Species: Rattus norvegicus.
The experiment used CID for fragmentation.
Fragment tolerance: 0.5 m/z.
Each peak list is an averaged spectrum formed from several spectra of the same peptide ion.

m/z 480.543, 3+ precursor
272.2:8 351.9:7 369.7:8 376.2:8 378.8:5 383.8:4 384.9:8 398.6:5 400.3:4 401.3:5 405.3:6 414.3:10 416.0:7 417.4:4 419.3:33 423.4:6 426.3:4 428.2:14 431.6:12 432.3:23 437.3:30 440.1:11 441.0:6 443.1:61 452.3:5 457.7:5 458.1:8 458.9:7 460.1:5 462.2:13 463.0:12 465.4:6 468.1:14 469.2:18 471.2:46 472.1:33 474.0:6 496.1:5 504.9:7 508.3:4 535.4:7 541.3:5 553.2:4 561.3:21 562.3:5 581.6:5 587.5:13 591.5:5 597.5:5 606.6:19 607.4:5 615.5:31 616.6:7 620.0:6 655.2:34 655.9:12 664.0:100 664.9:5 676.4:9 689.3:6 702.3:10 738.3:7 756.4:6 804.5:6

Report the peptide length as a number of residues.
Residue count: 11.

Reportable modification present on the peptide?
Yes, this peptide has carbamidomethylation on C3 and carbamidomethylation on C9.

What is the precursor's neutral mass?
Neutral mass: 1438.607 Da; formula: (m/z − 1.00728) × 3.

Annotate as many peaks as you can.
- 272.2: y2 +PR
- 432.3: y3 +C(cam)
- 561.3: y4 +E
- 689.3: y5 +Q
- 615.5: y9 2+
- 664.0: y10 2+ +P
- 443.1: y10 3+
- 508.3: b4
- 440.1: b7 2+ +ENQ
- 414.3: y3-H2O
- 562.3: y4 13C

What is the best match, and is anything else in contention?
LPC(cam)HENQEC(cam)PR
Chance of being right: 99%
Competing matches: none found

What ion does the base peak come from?
Peak at m/z 664.0, assigned y10 2+: the last 10 residues (PCHENQECPR), charge 2+.

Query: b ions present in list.
b4 and b7.

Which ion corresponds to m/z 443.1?
The ion y10 3+ gives the peak at m/z 443.1; it corresponds to the last 10 residues (PCHENQECPR), charge 3+.